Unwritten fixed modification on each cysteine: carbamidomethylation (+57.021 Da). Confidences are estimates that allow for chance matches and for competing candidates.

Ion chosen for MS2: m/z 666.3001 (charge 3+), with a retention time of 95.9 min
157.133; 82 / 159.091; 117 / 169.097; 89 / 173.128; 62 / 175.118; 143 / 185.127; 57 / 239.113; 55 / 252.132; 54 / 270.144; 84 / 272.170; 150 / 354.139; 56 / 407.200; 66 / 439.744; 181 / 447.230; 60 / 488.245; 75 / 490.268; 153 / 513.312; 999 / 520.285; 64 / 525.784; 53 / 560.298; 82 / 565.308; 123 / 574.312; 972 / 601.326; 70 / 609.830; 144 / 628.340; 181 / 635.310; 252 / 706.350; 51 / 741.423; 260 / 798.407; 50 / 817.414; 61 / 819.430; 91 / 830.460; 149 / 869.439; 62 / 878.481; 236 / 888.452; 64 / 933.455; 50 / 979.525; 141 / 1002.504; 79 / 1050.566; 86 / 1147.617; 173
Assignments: 175.118 [y1 +R], 272.170 [y2 +P], 488.245 [y4 +SE], 601.326 [y5 +I], 798.407 [y7-CH4SO], 869.439 [y8-CH4SO], 354.139 [b3-H2O]
Call: EQNYSDDVLANM(+15.99)ISEPR - 90%
Mods: oxidation on M12 | Theoretical neutral mass: 1995.8844 Da | Mass error: -3.0 ppm | From protein: Amyloid-beta precursor protein (App, P12023) | Measured neutral mass: 1995.878 Da

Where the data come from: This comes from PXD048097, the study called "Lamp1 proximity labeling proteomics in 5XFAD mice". Material from Mus musculus was analysed. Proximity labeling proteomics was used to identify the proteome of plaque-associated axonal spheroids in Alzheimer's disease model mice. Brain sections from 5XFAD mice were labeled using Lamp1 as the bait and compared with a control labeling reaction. Experimental condition: treatment: proximity labeling with Lamp1 bait. Proteolysis: trypsin. Instrument: Q Exactive; fragmentation: HCD.